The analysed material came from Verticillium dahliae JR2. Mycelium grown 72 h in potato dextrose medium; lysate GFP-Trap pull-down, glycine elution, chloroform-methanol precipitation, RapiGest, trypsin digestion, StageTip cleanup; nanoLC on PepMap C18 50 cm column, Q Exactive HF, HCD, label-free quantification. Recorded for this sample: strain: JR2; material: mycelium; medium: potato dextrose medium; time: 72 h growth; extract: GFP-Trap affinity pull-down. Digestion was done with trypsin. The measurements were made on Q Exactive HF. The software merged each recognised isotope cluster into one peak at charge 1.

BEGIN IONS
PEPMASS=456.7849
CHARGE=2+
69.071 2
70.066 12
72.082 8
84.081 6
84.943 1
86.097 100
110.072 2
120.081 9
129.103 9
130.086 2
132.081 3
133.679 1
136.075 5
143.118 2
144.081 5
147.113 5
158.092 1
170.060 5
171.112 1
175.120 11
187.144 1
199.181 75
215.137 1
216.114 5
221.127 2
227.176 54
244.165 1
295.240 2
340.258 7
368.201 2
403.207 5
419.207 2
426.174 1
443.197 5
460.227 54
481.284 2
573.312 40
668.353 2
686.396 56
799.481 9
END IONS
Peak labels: 86.097 L/I immonium, 143.118 internal IG-CO, 158.092 y1-NH3+, 171.112 internal IG, 175.120 y1+, 199.181 a2+, 227.176 b2+, 340.258 b3+, 403.207 y4+, 443.197 y5-NH3+, 460.227 y5+, 573.312 y6+, 686.396 y7+, 799.481 y8+
Peptide: ILLIGNGGR (very high, 99%)
Modified residues: none
Precursor mass error: -0.0 ppm
Intensity explained: 81%
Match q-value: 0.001
Protein match: ATP-grasp domain-containing protein (BJF96_g4621, A0A2J8EQ78)
Order not shown by the fragments: N6-G8